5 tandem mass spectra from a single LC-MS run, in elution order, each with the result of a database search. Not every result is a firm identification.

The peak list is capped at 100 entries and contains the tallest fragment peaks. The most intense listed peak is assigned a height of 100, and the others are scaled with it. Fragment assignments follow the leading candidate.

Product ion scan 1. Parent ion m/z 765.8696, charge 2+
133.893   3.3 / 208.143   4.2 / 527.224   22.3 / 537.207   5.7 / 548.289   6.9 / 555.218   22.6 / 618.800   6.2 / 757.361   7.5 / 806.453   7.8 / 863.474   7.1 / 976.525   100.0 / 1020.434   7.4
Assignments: 527.224: a_6 | 537.207: b_6-H2O | 555.218: b_6 | 757.361: precursor-NH3++ | 806.453: y_8 | 863.474: y_9 | 976.525: y_10
Peptide candidates:
- DGTSGHP[+15.9949]GPIGPP[+15.9949]GPR [outside chance, 35%]

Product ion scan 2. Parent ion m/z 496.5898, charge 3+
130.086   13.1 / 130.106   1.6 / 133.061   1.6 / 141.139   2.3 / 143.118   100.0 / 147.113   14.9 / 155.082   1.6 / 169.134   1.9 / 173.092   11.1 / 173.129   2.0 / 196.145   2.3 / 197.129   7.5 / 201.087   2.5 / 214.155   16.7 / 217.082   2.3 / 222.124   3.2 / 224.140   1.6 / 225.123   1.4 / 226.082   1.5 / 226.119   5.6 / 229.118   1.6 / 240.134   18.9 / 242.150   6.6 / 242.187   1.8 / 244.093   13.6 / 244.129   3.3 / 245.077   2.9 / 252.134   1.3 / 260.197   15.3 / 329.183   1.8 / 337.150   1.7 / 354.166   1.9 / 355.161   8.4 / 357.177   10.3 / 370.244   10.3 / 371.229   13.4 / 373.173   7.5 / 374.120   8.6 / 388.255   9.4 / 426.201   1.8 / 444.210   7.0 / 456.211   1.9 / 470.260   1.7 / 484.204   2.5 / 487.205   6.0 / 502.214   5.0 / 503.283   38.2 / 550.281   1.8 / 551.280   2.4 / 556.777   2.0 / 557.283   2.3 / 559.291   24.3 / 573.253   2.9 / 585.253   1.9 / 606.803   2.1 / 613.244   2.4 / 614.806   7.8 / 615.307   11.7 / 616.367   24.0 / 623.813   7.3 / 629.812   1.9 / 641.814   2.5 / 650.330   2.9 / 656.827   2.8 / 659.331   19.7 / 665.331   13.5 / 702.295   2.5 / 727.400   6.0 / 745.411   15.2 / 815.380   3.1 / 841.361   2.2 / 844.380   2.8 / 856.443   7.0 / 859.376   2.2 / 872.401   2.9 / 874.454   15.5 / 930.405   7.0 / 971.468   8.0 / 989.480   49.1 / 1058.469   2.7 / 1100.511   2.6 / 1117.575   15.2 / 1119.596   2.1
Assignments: 130.086: y_1-NH3 | 143.118: a_1 | 147.113: y_1 | 173.092: internal AE-CO | 201.087: internal AE | 214.155: a_2 | 217.082: internal DE-CO | 224.140: b_2-H2O | 229.118: internal ID | 242.150: b_2 | 242.187: y_2-H2O | 244.093: internal DQ | 244.129: internal KD | 245.077: internal DE | 260.197: y_2 | 329.183: internal AEK | 355.161: internal EKD-H2O | 357.177: internal IDQ | 370.244: y_3-H2O | 371.229: y_3-NH3 | 373.173: internal EKD | 374.120: internal DEE | 388.255: y_3 | 444.210: internal AEKD | 470.260: internal IDQL | 487.205: internal DEEI | 502.214: internal EKDE | 503.283: y_4 | 550.281: y_9-H2O++ | 559.291: y_9++ | 614.806: y_10-H2O++ | 615.307: y_10-H2O++ 13C | 616.367: y_5 | 623.813: y_10++ | 650.330: y_11-H2O++ | 659.331: y_11++ | 727.400: y_6-H2O | 745.411: y_6 | 856.443: y_7-H2O | 872.401: b_7 | 874.454: y_7 | 971.468: y_8-H2O | 989.480: y_8 | 1100.511: b_9 | 1117.575: y_9
Peptide candidates:
- [+57.0215]-IAEKDEEIDQLK [probable, 90%]
Matched intensity: 82%
Bonds covered: 11 of 11
Order not fixed by the main ion series: none

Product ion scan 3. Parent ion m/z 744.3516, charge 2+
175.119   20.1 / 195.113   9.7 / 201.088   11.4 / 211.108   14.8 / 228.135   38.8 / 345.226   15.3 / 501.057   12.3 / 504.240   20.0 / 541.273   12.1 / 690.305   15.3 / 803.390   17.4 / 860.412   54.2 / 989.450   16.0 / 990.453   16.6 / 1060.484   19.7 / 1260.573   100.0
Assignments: 175.119: y_1 | 201.088: internal AE | 211.108: b_2-NH3 | 228.135: b_2 | 504.240: y_4 | 690.305: y_6 | 803.390: y_7 | 860.412: y_8 | 989.450: y_9 | 990.453: y_9 13C | 1060.484: y_10 | 1260.573: y_12
Peptide candidates:
- VQAEAEGLADAEER [secure, 99%]
Matched intensity: 87%
Bonds covered: 8 of 13
Taxon: Mus musculus
Order not fixed by the main ion series: V1-Q2, A3-E4, A9-D10, A11-E13

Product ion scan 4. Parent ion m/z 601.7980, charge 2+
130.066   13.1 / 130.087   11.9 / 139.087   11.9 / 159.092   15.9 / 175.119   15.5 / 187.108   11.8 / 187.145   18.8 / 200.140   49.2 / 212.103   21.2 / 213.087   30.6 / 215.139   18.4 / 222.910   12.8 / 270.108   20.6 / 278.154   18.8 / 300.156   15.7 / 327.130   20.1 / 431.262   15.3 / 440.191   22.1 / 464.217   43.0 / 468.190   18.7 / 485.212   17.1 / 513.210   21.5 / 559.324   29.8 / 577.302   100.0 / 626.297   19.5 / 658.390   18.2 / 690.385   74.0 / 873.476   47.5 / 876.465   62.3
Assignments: 130.087: y_1-NH3 | 159.092: imm(W) | 212.103: b_2 | 213.087: internal PD | 278.154: y_2 | 300.156: internal LGE | 327.130: b_3 | 464.217: y_4 | 485.212: a_4 | 513.210: b_4 | 577.302: y_5 | 626.297: b_5 | 690.385: y_6 | 876.465: y_7
Peptide candidates:
- [+57.0215]-GPDWILGEMK [favoured, 75%]

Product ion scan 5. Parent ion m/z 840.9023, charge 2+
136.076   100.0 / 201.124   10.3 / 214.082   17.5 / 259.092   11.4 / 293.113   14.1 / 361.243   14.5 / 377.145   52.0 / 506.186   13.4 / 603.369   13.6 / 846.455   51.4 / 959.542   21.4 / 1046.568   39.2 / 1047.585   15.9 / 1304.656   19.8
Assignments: 136.076: imm(Y) | 201.124: internal SL | 214.082: b_2 | 259.092: internal EE | 293.113: internal YE | 361.243: y_3 | 377.145: b_3 | 506.186: b_4 | 603.369: y_5 | 846.455: y_7 | 959.542: y_8 | 1046.568: y_9 | 1304.656: y_11
Peptide candidates:
- [+27.9949]-NAYEESLDQLETLK [probable, 90%]
Matched intensity: 96%
Bonds covered: 8 of 13
Order not fixed by the main ion series: N1-A2, D8-Q9, L10-E11, T12-K14

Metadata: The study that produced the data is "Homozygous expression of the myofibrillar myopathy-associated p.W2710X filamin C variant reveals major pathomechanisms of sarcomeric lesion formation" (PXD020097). The sample is from Mus musculus. Recorded for this sample: material: soleus muscle fiber sarcoplasm, laser-microdissected; extract: tryptic digest. The digest was prepared with trypsin. The mass spectrometer used for acquisition was Q Exactive.